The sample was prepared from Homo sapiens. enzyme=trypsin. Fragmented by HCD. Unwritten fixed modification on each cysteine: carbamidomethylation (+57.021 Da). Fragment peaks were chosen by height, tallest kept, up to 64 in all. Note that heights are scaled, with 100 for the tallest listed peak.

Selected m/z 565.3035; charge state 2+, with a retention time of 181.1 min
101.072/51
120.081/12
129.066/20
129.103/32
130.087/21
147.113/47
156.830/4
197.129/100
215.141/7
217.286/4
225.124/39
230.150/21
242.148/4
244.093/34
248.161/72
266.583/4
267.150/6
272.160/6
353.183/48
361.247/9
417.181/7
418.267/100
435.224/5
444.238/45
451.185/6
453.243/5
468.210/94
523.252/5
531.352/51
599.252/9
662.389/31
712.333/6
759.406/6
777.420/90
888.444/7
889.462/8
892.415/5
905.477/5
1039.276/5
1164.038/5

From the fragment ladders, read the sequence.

The uncharged mass of the precursor at m/z 565.3035 (2+) is 1128.592 Da.

Here is the y series, read from the C-terminus and starting from water plus a proton (19.018):
y1 147.113: +128.095 = K
y2 248.161: +101.048 = T
y3 361.247: +113.086 = L/I
y4 418.267: +57.020 = G
y5 531.352: +113.085 = L/I
y6 662.389: +131.037 = M
y7 777.420: +115.031 = D
y8 905.477: +128.057 = Q
Beyond the last y ion, up to the whole peptide (MH+): 224.12 = a stretch of undetermined residues

b series, N-terminal end first, starting from the mass of a proton (1.007):
b ion 225.124: +224.117 = a stretch of undetermined residues
b ion 353.183: +128.059 = Q
b ion 468.210: +115.027 = D
b ion 599.252: +131.042 = M
b ion 712.333: +113.081 = L/I

These steps get as far as {224.117}QDMLGLTK, leaving the gaps open. I and L are not distinguished.

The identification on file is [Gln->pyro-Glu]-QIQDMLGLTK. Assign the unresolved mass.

Gap 224.117 -> [Gln->pyro-Glu]-QI (224.116)
The whole peptide comes to 1128.585 Da, against 1128.592 measured.

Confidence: very high, 99%
Peaks accounted for: Imm-Q = 101.072, y1-H2O = 129.103, y1-NH3 = 130.087, y1 = 147.113, a2 = 197.129, int(LT) = 215.141, b2 = 225.124, y2-H2O = 230.150, int(IQ) = 242.148, int(QD) = 244.093, y2 = 248.161, int(GLT) = 272.160, b3 = 353.183, y3 = 361.247, int(DMLG) = 417.181, y4 = 418.267, y8-H2O^2+ = 444.238, b4-NH3 = 451.185, y8^2+ = 453.243, b4 = 468.210, y5 = 531.352, b5 = 599.252, y6 = 662.389, b6 = 712.333, y7-H2O = 759.406, y7 = 777.420, y8 = 905.477